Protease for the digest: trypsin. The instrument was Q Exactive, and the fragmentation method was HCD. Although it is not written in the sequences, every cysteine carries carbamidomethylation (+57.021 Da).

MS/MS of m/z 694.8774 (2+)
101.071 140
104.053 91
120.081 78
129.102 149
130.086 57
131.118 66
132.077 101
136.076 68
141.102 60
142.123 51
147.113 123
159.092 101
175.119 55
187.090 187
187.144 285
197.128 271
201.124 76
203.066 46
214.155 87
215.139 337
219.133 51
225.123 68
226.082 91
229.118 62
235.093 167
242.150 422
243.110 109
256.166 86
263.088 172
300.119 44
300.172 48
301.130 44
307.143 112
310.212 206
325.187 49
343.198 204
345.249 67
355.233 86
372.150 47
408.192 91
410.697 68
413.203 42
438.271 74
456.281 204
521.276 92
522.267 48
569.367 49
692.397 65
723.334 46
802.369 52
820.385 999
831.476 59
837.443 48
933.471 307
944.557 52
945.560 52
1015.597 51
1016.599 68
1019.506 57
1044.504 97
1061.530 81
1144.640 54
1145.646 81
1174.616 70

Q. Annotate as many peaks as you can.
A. 101.071 imm. Q, 129.102 y1-H2O, 130.086 y1-NH3, 147.113 y1, 187.144 a2, 197.128 b2-H2O, 201.124 internal-DL-CO, 203.066 internal-SD, 214.155 internal-LQ-CO, 215.139 b2, 229.118 internal-DL, 242.150 internal-LQ, 300.119 internal-PSD, 307.143 y2, 310.212 b3-H2O, 325.187 internal-TLQ-H2O, 343.198 internal-TLQ, 355.233 internal-LQL, 408.192 y3, 410.697 y7++, 413.203 internal-LPSD, 438.271 b4-H2O, 456.281 b4, 521.276 y4, 522.267 y9-H2O++, 569.367 b5, 723.334 y6, 802.369 y7-H2O, 820.385 y7, 933.471 y8, 1044.504 y9-NH3, 1061.530 y9, 1174.616 y10

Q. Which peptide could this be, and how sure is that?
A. ITLQLPSDLTCK (99%)

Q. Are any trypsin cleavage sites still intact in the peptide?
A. There are none.

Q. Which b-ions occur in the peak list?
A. b2, b4 and b5.

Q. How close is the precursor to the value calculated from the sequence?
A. Compared with the calculated m/z (694.8763), the error amounts to +1.5 ppm.

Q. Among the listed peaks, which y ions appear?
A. y1, y2, y3, y4, y6, y7, y8, y9 and y10.